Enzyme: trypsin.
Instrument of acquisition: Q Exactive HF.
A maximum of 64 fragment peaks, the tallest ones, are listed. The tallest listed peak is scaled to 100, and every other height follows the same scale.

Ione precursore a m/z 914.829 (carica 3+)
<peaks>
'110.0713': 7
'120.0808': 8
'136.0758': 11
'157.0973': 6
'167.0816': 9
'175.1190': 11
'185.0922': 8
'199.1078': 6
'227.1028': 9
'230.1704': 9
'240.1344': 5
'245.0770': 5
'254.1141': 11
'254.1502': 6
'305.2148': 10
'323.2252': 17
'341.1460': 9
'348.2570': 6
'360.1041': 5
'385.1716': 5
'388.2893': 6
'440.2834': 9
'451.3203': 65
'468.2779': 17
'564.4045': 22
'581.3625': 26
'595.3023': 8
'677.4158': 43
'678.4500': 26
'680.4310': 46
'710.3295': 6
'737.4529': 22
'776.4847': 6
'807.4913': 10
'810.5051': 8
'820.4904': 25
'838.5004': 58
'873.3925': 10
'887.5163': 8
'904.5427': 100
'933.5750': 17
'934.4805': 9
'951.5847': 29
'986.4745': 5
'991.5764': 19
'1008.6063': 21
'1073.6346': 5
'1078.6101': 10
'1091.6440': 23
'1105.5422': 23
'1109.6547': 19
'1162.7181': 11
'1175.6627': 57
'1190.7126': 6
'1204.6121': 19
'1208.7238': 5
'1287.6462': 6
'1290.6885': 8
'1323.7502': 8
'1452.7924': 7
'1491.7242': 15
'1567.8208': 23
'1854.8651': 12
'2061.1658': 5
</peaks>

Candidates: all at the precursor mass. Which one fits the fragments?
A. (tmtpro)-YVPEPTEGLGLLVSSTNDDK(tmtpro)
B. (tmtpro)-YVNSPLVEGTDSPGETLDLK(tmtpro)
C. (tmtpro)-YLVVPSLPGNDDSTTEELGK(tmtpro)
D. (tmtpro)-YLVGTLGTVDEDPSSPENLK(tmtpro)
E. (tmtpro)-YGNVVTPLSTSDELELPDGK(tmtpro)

The peptide is (tmtpro)-YLVGTLGTVDEDPSSPENLK(tmtpro) (D).

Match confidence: near certain
Peak labels: immonium Y (136.08), int VG (157.10), int PS-H2O (167.08), int PS (185.09), int PE-CO (199.11), int PE (227.10), int DE (245.08), tag ion (305.21), int PEN (341.15), int DED (360.10), a1 (440.28), y1 (451.32), b1 (468.28), y2 (564.40), b2 (581.36), y3 (678.45), b3 (680.43), b4 (737.45), y4 (807.49), a5 (810.51), b5-H2O (820.49), b5 (838.50), y5-NH3 (887.52), y5 (904.54), b6-H2O (933.58), b6 (951.58), y6 (991.58), b7 (1008.61), y7 (1078.61), b8-H2O (1091.64), b8 (1109.65), y8 (1175.66), b9-H2O (1190.71), b9 (1208.72), y9 (1290.69), b10 (1323.75), b11 (1452.79), b12 (1567.82)